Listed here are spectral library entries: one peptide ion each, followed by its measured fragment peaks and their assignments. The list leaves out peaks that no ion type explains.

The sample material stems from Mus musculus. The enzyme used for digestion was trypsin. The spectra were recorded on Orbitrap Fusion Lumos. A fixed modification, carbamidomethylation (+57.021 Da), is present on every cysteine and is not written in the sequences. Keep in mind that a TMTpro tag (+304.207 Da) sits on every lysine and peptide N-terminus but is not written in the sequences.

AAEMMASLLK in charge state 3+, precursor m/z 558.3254
(173.1283 4%) "internal SL-CO",(201.1232 2%) "internal SL",(305.2143 5%) "whole tag",(348.2564 1%) "a_1",(376.2514 6%) "b_1",
(447.2886 7%) "b_2",(451.3199 54%) "y_1",(548.3364 3%) "a_3",(564.4039 49%) "y_2",(576.3311 56%) "b_3",
(677.4879 6%) "y_3",(679.3765 6%) "a_4",(689.3608 2%) "b_4-H2O",(707.3714 100%) "b_4",(764.5196 7%) "y_4",
(810.4166 2%) "a_5",(835.5565 3%) "y_5",(838.4115 22%) "b_5",(909.4484 8%) "b_6",(978.4693 28%) "b_7-H2O",
(996.4797 6%) "b_7"
How sure: 0.99

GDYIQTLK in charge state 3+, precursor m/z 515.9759
(136.0756 17%) "imm(Y)",(305.2145 17%) "whole tag",(451.3200 82%) "y_1",(477.2630 85%) "b_2",(564.4042 34%) "y_2",
(612.3313 26%) "a_3",(640.3262 100%) "b_3",(665.4517 16%) "y_3",(725.4153 12%) "a_4",(753.4102 33%) "b_4",
(775.4998 6%) "y_4-H2O",(776.4843 5%) "y_4-NH3",(881.4688 9%) "b_5"
How sure: 0.99